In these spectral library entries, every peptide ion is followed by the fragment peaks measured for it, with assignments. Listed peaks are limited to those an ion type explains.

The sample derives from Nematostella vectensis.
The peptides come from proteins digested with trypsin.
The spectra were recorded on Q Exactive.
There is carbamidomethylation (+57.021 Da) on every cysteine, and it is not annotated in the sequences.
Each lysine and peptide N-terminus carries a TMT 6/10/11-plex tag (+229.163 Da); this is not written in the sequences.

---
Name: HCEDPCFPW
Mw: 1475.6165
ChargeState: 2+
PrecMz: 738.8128
mzs: [110.071, 120.081, 133.043, 205.096, 230.095, 230.169, 258.090, 302.149, 339.233, 367.228, 377.162, 386.167, 434.694, 449.217, 527.258, 656.299, 771.326, 868.376, 1000.413, 1028.408]
intensities: [59, 530, 65, 191, 55, 274, 64, 999, 41, 154, 46, 428, 83, 41, 68, 87, 738, 41, 140, 144]
ann: ["imm H", "imm F", "imm C(cam)", "y1", "internal-PC-CO", "intact tag", "internal-PC", "y2", "a1", "b1", "b4-H2O++", "b4++", "b5++", "y3", "b2", "b3", "b4", "b5", "a6", "b6"]
Confidence: 0.99